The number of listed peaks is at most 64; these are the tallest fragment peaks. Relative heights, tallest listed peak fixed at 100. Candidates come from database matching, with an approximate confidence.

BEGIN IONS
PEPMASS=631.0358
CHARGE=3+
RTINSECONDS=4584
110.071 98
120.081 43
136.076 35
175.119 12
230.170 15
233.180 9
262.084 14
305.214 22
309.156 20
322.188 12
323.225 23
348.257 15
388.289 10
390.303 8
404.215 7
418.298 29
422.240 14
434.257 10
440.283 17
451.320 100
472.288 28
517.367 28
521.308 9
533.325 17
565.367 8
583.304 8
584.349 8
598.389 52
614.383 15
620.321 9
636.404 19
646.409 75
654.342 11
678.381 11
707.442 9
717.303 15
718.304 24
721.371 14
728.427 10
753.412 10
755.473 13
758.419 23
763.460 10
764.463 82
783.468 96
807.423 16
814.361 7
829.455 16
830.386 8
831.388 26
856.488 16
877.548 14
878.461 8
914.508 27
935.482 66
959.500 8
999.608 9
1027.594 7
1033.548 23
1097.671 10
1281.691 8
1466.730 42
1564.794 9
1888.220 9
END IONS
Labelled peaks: {"y1": 451.320, "y2": 614.383, "y3": 728.427, "y5": 856.488, "b1": 418.298, "b2": 565.367, "b3": 636.404, "b4": 707.442, "b5": 764.463, "b6": 877.548, "a1": 390.303, "imm F": 120.081, "imm Y": 136.076, "tag ion": 305.214}
Shortlist:
1) (+304.21)-IFAAGLASGANYK(+304.21) [0.99]
Modifications: a TMTpro tag on the N-terminus and a TMTpro tag on K13 | Elemental formula: C75[13C]14H141N17[15N]4O23 | Precursor mass error: -0.2 ppm | Bonds covered: 10 of 12 | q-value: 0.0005 | Precursor neutral mass: 1890.086 Da

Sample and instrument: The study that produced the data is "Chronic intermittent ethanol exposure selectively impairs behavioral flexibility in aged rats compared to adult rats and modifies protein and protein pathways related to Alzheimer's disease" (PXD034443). Sample organism: Rattus norvegicus. Sample conditions: material: hippocampus; time: aged (70 weeks old at start); tmt mix: ethanol gavage and water gavage rats; fraction: 24. Peptides were produced with trypsin as the protease. The mass spectrometer was Q Exactive HF.